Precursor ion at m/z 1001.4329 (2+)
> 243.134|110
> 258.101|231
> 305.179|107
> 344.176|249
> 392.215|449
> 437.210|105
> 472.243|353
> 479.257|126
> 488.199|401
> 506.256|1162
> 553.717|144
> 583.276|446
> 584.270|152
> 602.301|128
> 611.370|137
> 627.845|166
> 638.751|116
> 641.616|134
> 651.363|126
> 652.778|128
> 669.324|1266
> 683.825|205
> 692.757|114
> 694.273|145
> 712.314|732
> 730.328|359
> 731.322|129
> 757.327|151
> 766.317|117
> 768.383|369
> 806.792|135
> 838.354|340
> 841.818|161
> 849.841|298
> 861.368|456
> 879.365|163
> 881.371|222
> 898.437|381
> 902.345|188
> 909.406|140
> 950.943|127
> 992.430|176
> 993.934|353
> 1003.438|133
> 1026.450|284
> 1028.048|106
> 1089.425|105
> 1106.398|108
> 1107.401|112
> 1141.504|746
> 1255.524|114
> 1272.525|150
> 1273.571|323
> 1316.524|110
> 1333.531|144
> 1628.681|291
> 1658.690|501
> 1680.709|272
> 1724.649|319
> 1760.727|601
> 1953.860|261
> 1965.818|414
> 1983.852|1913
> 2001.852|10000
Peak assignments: 243.13 -> b2, 305.18 -> y3, 344.18 -> b3, 392.22 -> y4, 472.24 -> b4, 488.20 -> internal-TQEE, 506.26 -> y5, 583.28 -> b5-H2O, 669.32 -> y6, 712.31 -> b6-H2O, 730.33 -> b6, 768.38 -> y7, 861.37 -> b7, 992.43 -> precursor-H2O^2, 1141.50 -> y10, 1255.52 -> y11-NH3, 1272.53 -> y11, 1316.52 -> b11-NH3, 1333.53 -> b11, 1658.69 -> y14, 2001.85 -> precursor
What it could be: {"ELTQEEMDEEVYNSASK": "very strong"}
Modifications: none
Chemical formula: C82H128N20O36S
Calculated monoisotopic mass: 2000.8521 Da
Error: -0.4 ppm
Share of listed intensity explained: 64%
Bond coverage: 10 of 16
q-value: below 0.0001
Species: Flavobacterium johnsoniae
Neutral mass: 2000.851 Da
Order taken from the database: E1-L2, D8-E10, A15-K17

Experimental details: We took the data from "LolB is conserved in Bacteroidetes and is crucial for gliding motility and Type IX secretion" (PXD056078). The specimen is from Flavobacterium johnsoniae. Protease: trypsin. Instrument of acquisition: timsTOF Pro.